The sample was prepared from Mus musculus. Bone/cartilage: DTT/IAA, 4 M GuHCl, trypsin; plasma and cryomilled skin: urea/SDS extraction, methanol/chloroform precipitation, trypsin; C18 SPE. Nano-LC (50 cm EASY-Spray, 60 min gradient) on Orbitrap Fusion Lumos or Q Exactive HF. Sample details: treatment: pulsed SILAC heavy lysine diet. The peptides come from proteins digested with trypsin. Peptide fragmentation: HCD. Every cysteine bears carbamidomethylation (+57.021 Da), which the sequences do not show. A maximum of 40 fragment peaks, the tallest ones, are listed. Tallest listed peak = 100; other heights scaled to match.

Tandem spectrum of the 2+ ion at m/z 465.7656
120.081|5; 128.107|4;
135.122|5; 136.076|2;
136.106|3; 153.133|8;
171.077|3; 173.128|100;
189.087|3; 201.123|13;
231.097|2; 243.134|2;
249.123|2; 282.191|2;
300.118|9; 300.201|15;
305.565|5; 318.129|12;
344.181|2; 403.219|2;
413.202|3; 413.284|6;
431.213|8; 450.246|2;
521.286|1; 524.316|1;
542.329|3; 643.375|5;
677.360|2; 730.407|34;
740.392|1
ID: SLSTELFK(+6)
Estimated confidence: possible, 50%
Also possible: SLSTEIFK(+6) [possible, 50%]
Observed mass: 929.517 Da
Annotated peaks (best match):
120.081|5 "imm. F"; 128.107|4 "?";
135.122|5 "y1-H2O"; 136.076|2 "?";
136.106|3 "y1-NH3"; 153.133|8 "y1";
171.077|3 "ST-H2O internal"; 173.128|100 "a2";
189.087|3 "ST internal"; 201.123|13 "b2";
231.097|2 "TE internal"; 243.134|2 "EL internal";
249.123|2 "?"; 282.191|2 "y2-H2O";
300.118|9 "STE-H2O internal"; 300.201|15 "y2";
305.565|5 "?"; 318.129|12 "STE internal";
344.181|2 "TEL internal"; 403.219|2 "?";
413.202|3 "?"; 413.284|6 "y3";
431.213|8 "LSTE internal"; 450.246|2 "?";
521.286|1 "?"; 524.316|1 "y4-H2O";
542.329|3 "y4"; 643.375|5 "y5";
677.360|2 "?"; 730.407|34 "y6";
740.392|1 "?"